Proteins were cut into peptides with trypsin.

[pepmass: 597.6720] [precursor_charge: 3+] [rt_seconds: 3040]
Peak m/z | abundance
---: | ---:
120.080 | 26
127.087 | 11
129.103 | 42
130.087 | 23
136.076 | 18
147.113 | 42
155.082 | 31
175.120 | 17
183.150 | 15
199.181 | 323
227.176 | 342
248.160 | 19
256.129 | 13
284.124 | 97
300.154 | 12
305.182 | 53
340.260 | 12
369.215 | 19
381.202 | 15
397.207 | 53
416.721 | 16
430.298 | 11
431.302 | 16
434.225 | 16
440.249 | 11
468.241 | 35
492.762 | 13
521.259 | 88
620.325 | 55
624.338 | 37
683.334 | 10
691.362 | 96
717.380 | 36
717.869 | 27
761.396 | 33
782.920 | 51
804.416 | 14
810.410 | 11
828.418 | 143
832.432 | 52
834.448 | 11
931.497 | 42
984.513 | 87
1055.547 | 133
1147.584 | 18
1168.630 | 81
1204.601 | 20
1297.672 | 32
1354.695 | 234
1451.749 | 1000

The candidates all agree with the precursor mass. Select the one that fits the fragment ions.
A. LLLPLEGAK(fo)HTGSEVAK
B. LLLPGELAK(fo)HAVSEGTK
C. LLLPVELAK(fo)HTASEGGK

Option B.

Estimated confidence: probable, 90%
Peak assignments: 147.113 (y1) | 248.160 (y2) | 305.182 (y3) | 434.225 (y4) | 521.259 (y5) | 620.325 (y6) | 691.362 (y7) | 828.418 (y8) | 984.513 (y9) | 492.762 (y9++) | 1055.547 (y10) | 1168.630 (y11) | 1297.672 (y12) | 1354.695 (y13) | 1451.749 (y14) | 782.920 (y15++) | 227.176 (b2) | 340.260 (b3) | 129.103 (y1-H2O) | 130.087 (y1-NH3) | 810.410 (y8-H2O) | 717.869 (y14-NH3++) | 199.181 (a2) | 127.087 (PG-CO internal) | 155.082 (PG internal) | 284.124 (PGE internal) | 300.154 (GEL internal) | 397.207 (LPGE internal) | 624.338 (PGELAK(fo) internal)